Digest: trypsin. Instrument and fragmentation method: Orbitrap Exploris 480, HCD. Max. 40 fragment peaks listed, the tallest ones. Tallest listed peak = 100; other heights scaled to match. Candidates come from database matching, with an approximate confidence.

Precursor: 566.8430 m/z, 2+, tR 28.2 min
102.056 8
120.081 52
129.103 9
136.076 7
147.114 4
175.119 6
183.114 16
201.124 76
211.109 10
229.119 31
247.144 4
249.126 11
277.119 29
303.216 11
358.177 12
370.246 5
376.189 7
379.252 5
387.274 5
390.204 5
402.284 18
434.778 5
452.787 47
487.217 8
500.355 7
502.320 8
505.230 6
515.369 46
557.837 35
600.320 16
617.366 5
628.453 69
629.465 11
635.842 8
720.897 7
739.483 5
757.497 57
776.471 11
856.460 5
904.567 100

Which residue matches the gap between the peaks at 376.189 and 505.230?
The step is 129.041; glutamate (E) has residue mass 129.043 and matches it.

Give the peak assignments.
147.114 [y1 +K], 303.216 [y2 +R], 402.284 [y3 +V], 515.369 [y4 +L], 628.453 [y5 +L], 757.497 [y6 +E], 379.252 [y6 2+], 904.567 [y7 +F], 452.787 [y7 2+], 502.320 [y8 2+ +V], 229.119 [b2 +EV], 376.189 [b3 +F], 505.230 [b4 +E], 129.103 [y1-H2O], 739.483 [y6-H2O], 370.246 [y6-H2O 2+], 211.109 [b2-H2O], 358.177 [b3-H2O], 487.217 [b4-H2O], 102.056 [a1], 201.124 [a2], 557.837 [precursor-H2O 2+], 247.144 [internal-VF], 249.126 [internal-FE-CO], 277.119 [internal-FE], 390.204 [internal-FEL], 120.081 [F immonium]

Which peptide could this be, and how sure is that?
EVFELLVRK [very strong, 99%]

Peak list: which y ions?
y1, y2, y3, y4, y5, y6, y7 and y8.

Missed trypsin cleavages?
Yes; the enzyme missed 1, after R8.

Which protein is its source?
Vitamin B12-dependent ribonucleotide reductase (DVU_3379, Q725P5, Nitratidesulfovibrio vulgaris), residues 268 to 276.

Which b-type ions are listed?
b2, b3 and b4.